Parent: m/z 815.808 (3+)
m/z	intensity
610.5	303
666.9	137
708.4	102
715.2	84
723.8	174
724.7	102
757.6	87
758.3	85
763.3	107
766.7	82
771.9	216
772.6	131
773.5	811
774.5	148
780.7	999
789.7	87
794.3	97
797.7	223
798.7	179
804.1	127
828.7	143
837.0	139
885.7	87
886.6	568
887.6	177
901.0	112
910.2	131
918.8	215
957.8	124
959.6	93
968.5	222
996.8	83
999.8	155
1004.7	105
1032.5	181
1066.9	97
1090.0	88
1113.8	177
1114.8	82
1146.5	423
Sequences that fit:
1. K[Label:13C(6)15N(2)]VININSNISQLNLLYVQDIK[Label:13C(6)15N(2)] (99%)
Elemental formula: C97[13C]12H185N25[15N]4O33
Monoisotopic mass: 2444.3974 Da
Backbone bonds with an ion: 8 of 20
Organism: Staphylococcus aureus
Measured neutral mass: 2444.402 Da
Order not shown by the fragments: K1-I9, S10-L12, V17-Q18, D19-I20
Fragment annotation: {"y5+": 610.5, "b12++": 666.9, "y6+": 773.5, "y6+ M+1": 774.5, "b14++": 780.7, "b15++": 837.0, "y7+": 886.6, "y7+ M+1": 887.6, "b16++": 918.8, "y8+": 999.8, "b9+": 1004.7, "b18++": 1032.5, "y9+": 1113.8, "y9+ M+1": 1114.8, "b20++": 1146.5}

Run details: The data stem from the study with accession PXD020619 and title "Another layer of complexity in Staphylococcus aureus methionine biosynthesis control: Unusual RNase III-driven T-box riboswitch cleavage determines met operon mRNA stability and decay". Origin (species): Staphylococcus aureus subsp. aureus str. Newman. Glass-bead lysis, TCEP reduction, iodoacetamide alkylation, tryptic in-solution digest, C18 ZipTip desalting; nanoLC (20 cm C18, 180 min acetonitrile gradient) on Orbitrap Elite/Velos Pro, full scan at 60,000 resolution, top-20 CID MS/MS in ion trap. Proteolysis: trypsin. The data were collected using CID fragmentation. The fragment scans are low resolution (about ±0.5 m/z).